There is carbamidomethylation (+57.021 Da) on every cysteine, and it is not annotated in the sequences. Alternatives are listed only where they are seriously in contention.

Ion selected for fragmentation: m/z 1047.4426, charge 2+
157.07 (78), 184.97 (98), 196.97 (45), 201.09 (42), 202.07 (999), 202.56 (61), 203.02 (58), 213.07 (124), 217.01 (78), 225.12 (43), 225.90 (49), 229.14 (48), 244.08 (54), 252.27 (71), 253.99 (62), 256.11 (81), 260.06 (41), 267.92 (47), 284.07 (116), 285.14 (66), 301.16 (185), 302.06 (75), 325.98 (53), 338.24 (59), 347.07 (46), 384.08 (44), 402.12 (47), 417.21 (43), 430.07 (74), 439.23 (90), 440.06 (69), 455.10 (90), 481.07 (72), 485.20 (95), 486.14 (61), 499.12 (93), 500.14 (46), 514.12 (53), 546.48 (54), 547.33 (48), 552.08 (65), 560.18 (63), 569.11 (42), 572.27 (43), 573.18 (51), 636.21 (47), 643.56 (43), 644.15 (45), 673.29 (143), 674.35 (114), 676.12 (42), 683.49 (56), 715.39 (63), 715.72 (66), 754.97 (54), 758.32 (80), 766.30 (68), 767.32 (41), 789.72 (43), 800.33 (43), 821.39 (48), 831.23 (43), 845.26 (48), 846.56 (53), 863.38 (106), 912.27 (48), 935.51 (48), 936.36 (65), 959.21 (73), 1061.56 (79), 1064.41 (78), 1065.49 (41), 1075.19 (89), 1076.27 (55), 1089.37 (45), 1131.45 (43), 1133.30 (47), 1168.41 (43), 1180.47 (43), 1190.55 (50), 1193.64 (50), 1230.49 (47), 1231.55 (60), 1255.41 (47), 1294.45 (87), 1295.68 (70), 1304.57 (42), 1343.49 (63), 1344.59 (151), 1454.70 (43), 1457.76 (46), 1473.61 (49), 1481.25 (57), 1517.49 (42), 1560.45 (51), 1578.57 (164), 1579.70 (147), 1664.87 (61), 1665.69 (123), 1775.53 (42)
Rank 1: SNVESPDATEEDFTSHIES
Match confidence: 99%
Close rivals: nothing close
Calculated mass: 2092.8709 Da
Precursor mass error: -0.1 ppm
Explained intensity: 30%
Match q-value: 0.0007
Neutral mass: 2092.871 Da
Order taken from the database: S1-N2, E4-A8, T9-E10, D12-F13, H16-S19
Identified fragments: {"y4": 485.20, "y5": 572.27, "y6": 673.29, "y8": 935.51, "y9": 1064.41, "y11": 1294.45, "b2": 202.07, "b3": 301.16, "b8": 800.33, "y2-18": 217.01, "b2-17": 184.97, "b3-17": 284.07, "b5-18": 499.12, "a4": 402.12, "a11": 1131.45, "y9 M+1": 1065.49}

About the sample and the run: Peptides were generated by digestion with trypsin. Tandem mass spectra were obtained by HCD. Fragment m/z values are accurate only to about 0.5.